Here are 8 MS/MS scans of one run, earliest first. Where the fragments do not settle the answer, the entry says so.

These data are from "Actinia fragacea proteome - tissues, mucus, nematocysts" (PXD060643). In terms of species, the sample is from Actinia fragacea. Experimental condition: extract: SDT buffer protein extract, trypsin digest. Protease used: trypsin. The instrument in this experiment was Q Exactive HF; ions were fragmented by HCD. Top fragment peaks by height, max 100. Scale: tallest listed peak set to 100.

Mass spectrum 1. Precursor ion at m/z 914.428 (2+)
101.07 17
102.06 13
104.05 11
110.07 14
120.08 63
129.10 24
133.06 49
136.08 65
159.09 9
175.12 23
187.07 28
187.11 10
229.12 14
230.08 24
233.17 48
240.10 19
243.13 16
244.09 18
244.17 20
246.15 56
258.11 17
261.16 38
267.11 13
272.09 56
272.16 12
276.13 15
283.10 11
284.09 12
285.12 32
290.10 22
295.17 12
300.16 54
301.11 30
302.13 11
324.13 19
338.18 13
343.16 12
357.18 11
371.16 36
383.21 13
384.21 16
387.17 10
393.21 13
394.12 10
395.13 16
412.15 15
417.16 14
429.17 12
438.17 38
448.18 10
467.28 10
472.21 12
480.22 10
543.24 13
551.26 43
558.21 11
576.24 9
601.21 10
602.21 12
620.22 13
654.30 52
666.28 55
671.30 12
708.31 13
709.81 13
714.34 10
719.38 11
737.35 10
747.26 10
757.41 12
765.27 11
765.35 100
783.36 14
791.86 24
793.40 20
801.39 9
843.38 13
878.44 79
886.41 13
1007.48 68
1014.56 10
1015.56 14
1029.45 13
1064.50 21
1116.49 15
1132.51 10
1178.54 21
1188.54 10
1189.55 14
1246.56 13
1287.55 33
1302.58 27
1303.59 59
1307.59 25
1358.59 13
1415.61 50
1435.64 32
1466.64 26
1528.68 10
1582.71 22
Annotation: {"175.12": "y1 +R", "472.21": "y3 +C[Carbamidomethyl]H", "714.34": "y5 +EL", "843.38": "y6 +E", "1029.45": "y7 +W", "1116.49": "y8 +S", "1287.55": "y10 +GN", "1358.59": "y11 +A", "1415.61": "y12 +G", "708.31": "y12++", "1528.68": "y13 +L", "187.07": "b2 +DA", "300.16": "b3 +L", "272.16": "a3", "102.06": "imm. E", "110.07": "imm. H", "159.09": "imm. W"}
Candidate sequences:
* DALLGAGNSWEELC[Carbamidomethyl]HR (0.90)
Monoisotopic mass: 1826.8370 Da
Matched intensity: 15%
Neutral mass: 1826.841 Da
Specificity: one end was not made by the enzyme
Residues the ladder does not order: D1-A2, G7-N8, E12-L13, C14-H15

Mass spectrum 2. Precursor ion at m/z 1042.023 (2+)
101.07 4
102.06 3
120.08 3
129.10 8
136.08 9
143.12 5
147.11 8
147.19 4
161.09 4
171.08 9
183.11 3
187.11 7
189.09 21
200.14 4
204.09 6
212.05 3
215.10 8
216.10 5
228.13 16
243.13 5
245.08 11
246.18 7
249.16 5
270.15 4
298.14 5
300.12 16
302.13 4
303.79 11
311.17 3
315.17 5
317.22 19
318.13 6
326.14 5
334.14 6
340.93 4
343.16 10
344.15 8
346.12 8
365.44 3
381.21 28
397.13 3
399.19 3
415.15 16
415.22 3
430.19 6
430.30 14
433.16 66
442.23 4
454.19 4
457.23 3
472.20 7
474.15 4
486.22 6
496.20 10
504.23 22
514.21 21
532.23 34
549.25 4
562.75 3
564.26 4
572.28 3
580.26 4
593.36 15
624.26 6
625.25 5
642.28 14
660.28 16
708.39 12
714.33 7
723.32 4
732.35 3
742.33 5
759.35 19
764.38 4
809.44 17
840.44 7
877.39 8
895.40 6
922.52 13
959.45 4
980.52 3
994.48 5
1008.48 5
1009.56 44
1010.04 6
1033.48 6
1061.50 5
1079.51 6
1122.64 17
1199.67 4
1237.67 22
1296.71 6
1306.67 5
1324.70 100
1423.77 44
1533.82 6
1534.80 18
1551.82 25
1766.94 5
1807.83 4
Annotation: {"147.11": "y1 +K", "246.18": "y2 +V", "317.22": "y3 +A", "430.30": "y4 +I", "593.36": "y5 +Y", "708.39": "y6 +D", "809.44": "y7 +T", "922.52": "y8 +L", "1009.56": "y9 +S", "1122.64": "y10 +I", "1237.67": "y11 +D", "1324.70": "y12 +S", "1423.77": "y13 +V", "1551.82": "y14 +Q", "189.09": "b2 +ST", "318.13": "b3 +E", "433.16": "b4 +D", "532.23": "b5 +V", "660.28": "b6 +Q", "759.35": "b7 +V", "129.10": "y1-H2O", "1533.82": "y14-H2O", "1534.80": "y14-NH3", "171.08": "b2-H2O", "300.12": "b3-H2O", "415.15": "b4-H2O", "514.21": "b5-H2O", "642.28": "b6-H2O", "742.33": "b7-NH3", "161.09": "a2", "504.23": "a5", "187.11": "internal VS", "200.14": "internal VQ-CO", "215.10": "internal DV", "228.13": "internal VQ", "245.08": "internal ED", "302.13": "internal VSD", "315.17": "internal QVS", "326.14": "internal EDV-H2O", "343.16": "internal DVQ", "344.15": "internal EDV", "346.12": "internal TED", "415.22": "internal VSDI", "430.19": "internal QVSD", "442.23": "internal DVQV", "472.20": "internal EDVQ", "101.07": "imm. Q", "102.06": "imm. E", "136.08": "imm. Y"}
Candidate sequences:
* STEDVQVSDISLTDYIAVK (0.99)
Monoisotopic mass: 2082.0368 Da
Matched intensity: 75%
Neutral mass: 2082.031 Da
Specificity: one end was not made by the enzyme
Residues the ladder does not order: S1-T2

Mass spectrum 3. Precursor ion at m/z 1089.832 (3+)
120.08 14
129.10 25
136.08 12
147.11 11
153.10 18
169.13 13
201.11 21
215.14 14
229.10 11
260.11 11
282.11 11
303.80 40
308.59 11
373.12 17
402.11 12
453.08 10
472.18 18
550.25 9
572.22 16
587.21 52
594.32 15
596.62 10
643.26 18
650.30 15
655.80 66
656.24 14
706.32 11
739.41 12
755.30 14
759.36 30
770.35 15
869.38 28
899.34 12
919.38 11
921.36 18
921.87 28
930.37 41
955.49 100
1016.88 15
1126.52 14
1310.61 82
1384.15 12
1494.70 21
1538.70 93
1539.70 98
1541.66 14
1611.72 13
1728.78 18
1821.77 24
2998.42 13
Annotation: {"147.11": "y1 +K", "594.32": "y5", "869.38": "y7 +C[Carbamidomethyl]D", "1126.52": "y10 +SGI", "1310.61": "y12 +PS", "655.80": "y12++", "1538.70": "y14 +PM", "759.36": "b6", "955.49": "b8 +PV", "129.10": "y1-H2O", "1611.72": "b14-NH3", "373.12": "internal PDC[Carbamidomethyl]", "472.18": "internal VPDC[Carbamidomethyl]", "587.21": "internal PDC[Carbamidomethyl]VD", "136.08": "imm. Y", "1539.70": "y14 13C"}
Candidate sequences:
* DTLKWDPVPDC[Carbamidomethyl]VDSVPMPSSGIC[Carbamidomethyl]DQGYVK with an M+2 precursor (0.90)
Monoisotopic mass: 3264.4777 Da
Matched intensity: 55%
Neutral mass: 3266.474 Da (M+2 peak)
Residues the ladder does not order: D1-D6, P7-V8, P9-V15, P16-M17, P18-S19, S20-I22, C23-D24, Q25-V28

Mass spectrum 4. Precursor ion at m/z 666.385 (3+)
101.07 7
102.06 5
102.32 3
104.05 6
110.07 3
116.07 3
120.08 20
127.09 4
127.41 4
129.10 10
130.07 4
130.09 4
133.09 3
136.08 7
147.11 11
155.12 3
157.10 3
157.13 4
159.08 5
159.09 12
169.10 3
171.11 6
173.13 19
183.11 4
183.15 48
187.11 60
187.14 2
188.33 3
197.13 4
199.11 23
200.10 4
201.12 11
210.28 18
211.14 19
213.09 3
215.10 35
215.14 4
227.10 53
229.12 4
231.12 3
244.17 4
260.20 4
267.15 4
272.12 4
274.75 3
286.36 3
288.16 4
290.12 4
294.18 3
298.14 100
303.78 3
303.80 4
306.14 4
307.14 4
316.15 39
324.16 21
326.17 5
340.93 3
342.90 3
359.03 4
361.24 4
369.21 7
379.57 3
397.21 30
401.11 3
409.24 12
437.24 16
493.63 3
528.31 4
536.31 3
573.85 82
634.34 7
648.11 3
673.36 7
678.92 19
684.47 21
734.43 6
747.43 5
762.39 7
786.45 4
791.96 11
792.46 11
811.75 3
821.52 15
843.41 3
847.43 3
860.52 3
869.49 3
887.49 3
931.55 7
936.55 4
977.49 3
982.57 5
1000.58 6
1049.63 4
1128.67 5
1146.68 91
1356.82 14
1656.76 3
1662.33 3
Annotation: {"147.11": "y1 +K", "260.20": "y2 +L", "361.24": "y3 +T", "684.47": "y6 +PLL", "821.52": "y7 +H", "936.55": "y8 +D", "1049.63": "y9 +L", "1146.68": "y10 +P", "573.85": "y10++", "1356.82": "y12 +PI", "678.92": "y12++", "791.96": "y14++ +PE", "215.10": "b2 +DV", "316.15": "b3 +T", "129.10": "y1-H2O", "130.09": "y1-NH3", "1128.67": "y10-H2O", "734.43": "y13-H2O++", "298.14": "b3-H2O", "397.21": "b4-H2O", "187.11": "a2", "288.16": "a3", "173.13": "internal VT-CO", "183.11": "internal VT-H2O", "183.15": "internal PI-CO", "187.14": "internal LT-CO", "197.13": "internal VP", "199.11": "internal PE-CO", "201.12": "internal VT", "211.14": "internal PI", "215.14": "internal LT", "227.10": "internal PE", "229.12": "internal LD", "306.14": "internal PEP-H2O", "324.16": "internal PEP", "326.17": "internal VPE", "437.24": "internal PEPI", "536.31": "internal PIPLD", "673.36": "internal PIPLDH", "102.06": "imm. E", "110.07": "imm. H", "792.46": "y14++ 13C"}
Candidate sequences:
* DVTVPEPIPLDHPLLTLK (0.99)
Monoisotopic mass: 1996.1245 Da
Matched intensity: 75%
Neutral mass: 1996.133 Da
Specificity: one end was not made by the enzyme
Residues the ladder does not order: D1-V2, P5-E6, P7-I8, P13-L15

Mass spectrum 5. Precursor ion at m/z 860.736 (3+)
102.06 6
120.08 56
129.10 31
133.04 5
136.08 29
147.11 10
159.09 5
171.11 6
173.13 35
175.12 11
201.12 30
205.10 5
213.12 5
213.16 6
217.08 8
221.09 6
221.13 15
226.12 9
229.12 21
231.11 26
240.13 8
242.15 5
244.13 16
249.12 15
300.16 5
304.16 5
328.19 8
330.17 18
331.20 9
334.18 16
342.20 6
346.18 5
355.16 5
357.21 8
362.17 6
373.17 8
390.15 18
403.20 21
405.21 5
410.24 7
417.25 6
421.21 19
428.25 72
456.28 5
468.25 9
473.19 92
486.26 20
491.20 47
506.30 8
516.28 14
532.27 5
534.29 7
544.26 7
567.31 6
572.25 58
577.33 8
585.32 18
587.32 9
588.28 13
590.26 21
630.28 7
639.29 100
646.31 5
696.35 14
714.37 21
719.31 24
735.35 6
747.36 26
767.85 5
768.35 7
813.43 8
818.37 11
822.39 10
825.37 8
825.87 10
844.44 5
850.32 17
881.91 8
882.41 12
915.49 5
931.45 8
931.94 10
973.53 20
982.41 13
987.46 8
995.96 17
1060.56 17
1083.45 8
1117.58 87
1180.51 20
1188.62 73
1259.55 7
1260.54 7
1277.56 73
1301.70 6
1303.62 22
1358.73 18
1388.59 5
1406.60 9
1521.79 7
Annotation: {"147.11": "y1 +K", "331.20": "y3 +PS", "428.25": "y4 +P", "588.28": "y5 +C[Carbamidomethyl]", "735.35": "y6 +F", "822.39": "y7 +S", "982.41": "y8 +C[Carbamidomethyl]", "1083.45": "y9 +T", "1180.51": "y10 +P", "1277.56": "y11 +P", "639.29": "y11++", "1406.60": "y12 +E", "767.85": "y13++ +K", "825.37": "y14++ +D", "881.91": "y15++ +L", "995.96": "y17++ +EV", "390.15": "b3 +C[Pyro-carbamidomethyl]VF", "491.20": "b4 +T", "590.26": "b5 +V", "719.31": "b6 +E", "818.37": "b7 +V", "1303.62": "b11", "129.10": "y1-H2O", "410.24": "y4-H2O", "1259.55": "y11-H2O", "1260.54": "y11-NH3", "630.28": "y11-H2O++", "1388.59": "y12-H2O", "473.19": "b4-H2O", "572.25": "b5-H2O", "173.13": "internal TV-CO", "201.12": "internal TV", "213.16": "internal VL", "221.13": "internal FT-CO", "229.12": "internal VE", "231.11": "internal FT-H2O", "244.13": "internal DK", "249.12": "internal FT", "328.19": "internal VEV", "330.17": "internal TVE", "342.20": "internal EVL", "355.16": "internal DKE-H2O", "357.21": "internal LDK", "373.17": "internal DKE", "456.28": "internal VLDK", "486.26": "internal LDKE", "102.06": "imm. E", "120.08": "imm. F", "133.04": "imm. C(cam)", "768.35": "y13++ 13C", "825.87": "y14++ 13C", "882.41": "y15++ 13C"}
Candidate sequences:
* C[Pyro-carbamidomethyl]VFTVEVLDKEPPTC[Carbamidomethyl]SFC[Carbamidomethyl]PPSK (0.70)
* something unlisted (0.30)
Neutral mass: 2579.186 Da

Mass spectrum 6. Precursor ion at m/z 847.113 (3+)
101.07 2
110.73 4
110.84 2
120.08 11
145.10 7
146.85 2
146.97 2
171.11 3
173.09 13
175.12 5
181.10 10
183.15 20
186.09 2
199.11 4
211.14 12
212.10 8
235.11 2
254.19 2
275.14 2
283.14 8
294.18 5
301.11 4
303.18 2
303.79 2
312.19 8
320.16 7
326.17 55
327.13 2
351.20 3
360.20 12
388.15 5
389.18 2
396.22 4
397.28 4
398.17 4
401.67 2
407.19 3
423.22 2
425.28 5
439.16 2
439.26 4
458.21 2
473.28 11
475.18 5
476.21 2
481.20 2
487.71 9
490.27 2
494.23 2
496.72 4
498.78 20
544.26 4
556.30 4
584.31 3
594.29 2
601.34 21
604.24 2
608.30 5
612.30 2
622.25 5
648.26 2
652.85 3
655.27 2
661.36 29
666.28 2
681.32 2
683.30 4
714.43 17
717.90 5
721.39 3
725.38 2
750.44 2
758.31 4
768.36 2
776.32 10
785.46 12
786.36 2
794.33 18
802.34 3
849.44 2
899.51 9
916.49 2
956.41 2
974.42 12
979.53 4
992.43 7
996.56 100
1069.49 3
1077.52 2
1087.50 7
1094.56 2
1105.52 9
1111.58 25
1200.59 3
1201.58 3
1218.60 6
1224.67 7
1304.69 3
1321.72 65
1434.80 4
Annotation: {"175.12": "y1 +R", "303.18": "y2 +Q", "360.20": "y3 +G", "473.28": "y4 +L", "601.34": "y5 +Q", "714.43": "y6 +I", "785.46": "y7 +A", "899.51": "y8 +N", "996.56": "y9 +P", "498.78": "y9++", "1111.58": "y10 +D", "556.30": "y10++", "1224.67": "y11 +L", "1321.72": "y12 +P", "661.36": "y12++", "1434.80": "y13 +I", "717.90": "y13++", "173.09": "b2 +TA", "320.16": "b3 +F", "407.19": "b4 +S", "494.23": "b5 +S", "666.28": "b7 +N[Deamidated]G", "794.33": "b8 +Q", "992.43": "b10 +PT", "1105.52": "b11 +I", "1218.60": "b12 +I", "584.31": "y5-NH3", "979.53": "y9-NH3", "490.27": "y9-NH3++", "1094.56": "y10-NH3", "1304.69": "y12-NH3", "652.85": "y12-NH3++", "389.18": "b4-H2O", "476.21": "b5-H2O", "648.26": "b7-H2O", "776.32": "b8-H2O", "974.42": "b10-H2O", "1087.50": "b11-H2O", "1200.59": "b12-H2O", "1201.58": "b12-NH3", "145.10": "a2", "1077.52": "a11", "171.11": "internal LG", "181.10": "internal PT-H2O", "183.15": "internal IP-CO", "186.09": "internal GQ", "199.11": "internal PT", "211.14": "internal IP", "212.10": "internal PN", "235.11": "internal FS", "283.14": "internal GQP", "294.18": "internal PTI-H2O", "301.11": "internal N[Deamidated]GQ", "312.19": "internal PTI", "326.17": "internal PLD", "327.13": "internal DPN", "388.15": "internal SN[Deamidated]GQ", "396.22": "internal PNAI", "398.17": "internal N[Deamidated]GQP", "423.22": "internal PLDP", "425.28": "internal PTII", "439.26": "internal IPLD", "608.30": "internal PLDPNA", "101.07": "imm. Q", "120.08": "imm. F"}
Candidate sequences:
* TAFSSN[Deamidated]GQPTIIPLDPNAIQLGQR (0.95)
Monoisotopic mass: 2538.3078 Da
Matched intensity: 87%
Neutral mass: 2538.317 Da
Residues the ladder does not order: T1-A2, N6-G7, P9-T10

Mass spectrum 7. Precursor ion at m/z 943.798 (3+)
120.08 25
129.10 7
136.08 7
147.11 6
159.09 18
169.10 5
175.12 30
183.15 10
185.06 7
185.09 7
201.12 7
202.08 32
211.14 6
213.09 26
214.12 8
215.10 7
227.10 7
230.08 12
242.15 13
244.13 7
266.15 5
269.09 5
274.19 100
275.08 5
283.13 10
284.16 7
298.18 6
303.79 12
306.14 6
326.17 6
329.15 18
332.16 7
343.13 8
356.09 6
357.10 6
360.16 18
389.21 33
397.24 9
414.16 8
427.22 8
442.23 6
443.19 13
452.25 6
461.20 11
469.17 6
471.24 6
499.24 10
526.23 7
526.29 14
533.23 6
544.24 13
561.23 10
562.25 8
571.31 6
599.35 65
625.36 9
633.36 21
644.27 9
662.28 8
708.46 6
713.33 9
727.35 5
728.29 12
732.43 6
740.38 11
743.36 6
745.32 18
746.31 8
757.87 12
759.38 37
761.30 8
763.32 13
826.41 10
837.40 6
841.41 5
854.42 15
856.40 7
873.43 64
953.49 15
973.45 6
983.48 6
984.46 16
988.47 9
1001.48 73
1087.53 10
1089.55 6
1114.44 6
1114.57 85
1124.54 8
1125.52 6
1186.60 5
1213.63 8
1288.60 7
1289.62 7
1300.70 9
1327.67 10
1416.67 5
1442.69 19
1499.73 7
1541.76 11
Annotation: {"175.12": "y1 +R", "274.19": "y2 +V", "389.21": "y3 +D", "599.35": "y5 +PI", "759.38": "y6 +C[Carbamidomethyl]", "873.43": "y7 +N", "1001.48": "y8 +Q", "1114.57": "y9 +I", "1213.63": "y10 +V", "1327.67": "y11 +N", "1442.69": "y12 +D", "1541.76": "y13 +V", "202.08": "b2 +SN", "414.16": "b4 +PD", "561.23": "b5 +F", "662.28": "b6 +T", "763.32": "b7 +T", "973.45": "b9 +PL", "1288.60": "b12 +SEV", "856.40": "y7-NH3", "983.48": "y8-H2O", "984.46": "y8-NH3", "713.33": "y12-NH3++", "185.06": "b2-NH3", "644.27": "b6-H2O", "745.32": "b7-H2O", "746.31": "b7-NH3", "533.23": "a5", "183.15": "internal PL-CO", "185.09": "internal PD-CO", "201.12": "internal LS", "211.14": "internal PL", "213.09": "internal PD", "214.12": "internal NV", "215.10": "internal VD", "230.08": "internal DN", "242.15": "internal IQ", "275.08": "internal NC[Carbamidomethyl]", "298.18": "internal PLS", "326.17": "internal PID", "329.15": "internal VDN", "360.16": "internal PDF", "427.22": "internal PLSE", "442.23": "internal DNVI", "461.20": "internal PDFT", "526.29": "internal PLSEV", "562.25": "internal PDFTT", "625.36": "internal PLSEVV", "120.08": "imm. F"}
Candidate sequences:
* SNPDFTTPLSEVVDNVIQNC[Carbamidomethyl]PIDVR (0.99)
Monoisotopic mass: 2828.3651 Da
Matched intensity: 69%
Neutral mass: 2828.372 Da
Specificity: one end was not made by the enzyme
Residues the ladder does not order: S1-N2, P3-D4, P8-L9, S10-V12, P21-I22

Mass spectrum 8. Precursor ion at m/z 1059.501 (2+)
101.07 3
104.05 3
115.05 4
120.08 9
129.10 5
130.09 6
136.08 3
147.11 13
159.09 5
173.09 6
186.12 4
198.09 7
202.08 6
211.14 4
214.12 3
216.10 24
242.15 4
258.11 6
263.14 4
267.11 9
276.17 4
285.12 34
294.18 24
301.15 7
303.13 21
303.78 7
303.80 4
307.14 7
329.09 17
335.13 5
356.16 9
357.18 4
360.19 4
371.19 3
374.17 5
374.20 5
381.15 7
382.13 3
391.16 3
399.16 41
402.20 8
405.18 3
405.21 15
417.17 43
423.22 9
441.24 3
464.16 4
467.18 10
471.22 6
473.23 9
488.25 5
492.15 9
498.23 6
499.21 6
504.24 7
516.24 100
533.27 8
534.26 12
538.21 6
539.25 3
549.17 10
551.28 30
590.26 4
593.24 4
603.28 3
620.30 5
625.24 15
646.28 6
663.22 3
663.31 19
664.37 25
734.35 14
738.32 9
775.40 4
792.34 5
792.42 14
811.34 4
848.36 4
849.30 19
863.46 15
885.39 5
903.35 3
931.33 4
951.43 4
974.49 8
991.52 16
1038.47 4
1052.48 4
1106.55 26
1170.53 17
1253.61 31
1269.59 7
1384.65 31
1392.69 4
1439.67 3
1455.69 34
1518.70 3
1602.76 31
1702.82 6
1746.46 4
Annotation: {"147.11": "y1 +K", "294.18": "y2 +F", "423.22": "y3 +E", "551.28": "y4 +Q", "664.37": "y5 +I", "792.42": "y6 +Q", "863.46": "y7 +A", "991.52": "y8 +Q", "1106.55": "y9 +D", "1253.61": "y10 +F", "1384.65": "y11 +M", "1455.69": "y12 +A", "1602.76": "y13 +F", "115.05": "b1 +[Carbamyl]-A", "216.10": "b2 +T", "303.13": "b3 +S", "417.17": "b4 +N", "516.24": "b5 +V", "663.31": "b6 +F", "734.35": "b7 +A", "129.10": "y1-H2O", "130.09": "y1-NH3", "276.17": "y2-H2O", "405.21": "y3-H2O", "533.27": "y4-H2O", "534.26": "y4-NH3", "775.40": "y6-NH3", "974.49": "y8-NH3", "198.09": "b2-H2O", "285.12": "b3-H2O", "399.16": "b4-H2O", "498.23": "b5-H2O", "499.21": "b5-NH3", "646.28": "b6-NH3", "848.36": "b8-NH3", "488.25": "a5", "186.12": "internal NV-CO", "202.08": "internal SN", "214.12": "internal NV", "242.15": "internal QI", "258.11": "internal QE", "301.15": "internal SNV", "371.19": "internal IQE", "391.16": "internal FDQ", "402.20": "internal TSNV", "441.24": "internal QAQI", "101.07": "imm. Q", "104.05": "imm. M", "120.08": "imm. F"}
Candidate sequences:
* [Carbamyl]-ATSNVFAMFDQAQIQEFK (0.90)
Monoisotopic mass: 2116.9888 Da
Matched intensity: 71%
Neutral mass: 2116.987 Da
Residues the ladder does not order: none